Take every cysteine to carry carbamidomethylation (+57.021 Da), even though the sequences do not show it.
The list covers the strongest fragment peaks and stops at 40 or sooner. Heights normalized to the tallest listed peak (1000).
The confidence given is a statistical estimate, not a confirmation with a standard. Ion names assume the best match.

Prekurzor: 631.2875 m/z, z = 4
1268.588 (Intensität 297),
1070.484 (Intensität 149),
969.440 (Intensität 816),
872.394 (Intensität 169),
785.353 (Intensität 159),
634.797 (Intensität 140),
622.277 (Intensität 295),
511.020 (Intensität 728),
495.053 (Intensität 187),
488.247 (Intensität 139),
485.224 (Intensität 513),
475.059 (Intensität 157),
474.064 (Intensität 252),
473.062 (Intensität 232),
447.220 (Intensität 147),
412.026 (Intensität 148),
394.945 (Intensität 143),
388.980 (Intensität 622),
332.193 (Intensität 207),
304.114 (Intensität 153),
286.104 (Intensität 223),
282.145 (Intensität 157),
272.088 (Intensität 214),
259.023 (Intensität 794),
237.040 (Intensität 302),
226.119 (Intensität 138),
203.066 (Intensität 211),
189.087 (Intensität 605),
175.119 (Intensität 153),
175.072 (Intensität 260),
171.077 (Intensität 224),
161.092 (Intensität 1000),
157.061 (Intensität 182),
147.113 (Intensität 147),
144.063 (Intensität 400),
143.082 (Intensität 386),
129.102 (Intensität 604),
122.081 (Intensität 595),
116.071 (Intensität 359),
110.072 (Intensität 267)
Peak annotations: 110.07 [immonium H], 129.10 [y1-H2O], 147.11 [y1], 157.06 [internal-SS-H2O], 161.09 [a2], 171.08 [b2-H2O], 175.07 [internal-SS], 189.09 [b2], 203.07 [internal-SD], 286.10 [b3-H2O], 304.11 [b3], 332.19 [y4], 447.22 [y5], 485.22 [y10^2], 634.80 [y13^2], 785.35 [y8], 872.39 [y9], 969.44 [y10], 1070.48 [y11], 1268.59 [y13]
Candidates, best first:
- TSDSSSTTSGNKTPTTPSSNHDGAGK [90%]
Precursor mass error: +1.8 ppm
Explained intensity: 50%
Bond coverage: 10 of 25
Measured neutral mass: 2521.121 Da
Residues whose order the peaks leave open: T1-S2, S4-T13, P14-T15, S19-H21, G23-G25

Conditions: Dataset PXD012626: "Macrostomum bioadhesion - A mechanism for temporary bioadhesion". Sample species: Macrostomum lignano. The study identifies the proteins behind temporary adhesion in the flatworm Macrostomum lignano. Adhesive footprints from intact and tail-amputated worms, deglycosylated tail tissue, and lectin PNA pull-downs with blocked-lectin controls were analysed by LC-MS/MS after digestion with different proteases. Experimental condition: strain: DV1. The proteins had been digested by trypsin. How were the spectra acquired? On Q Exactive, using HCD.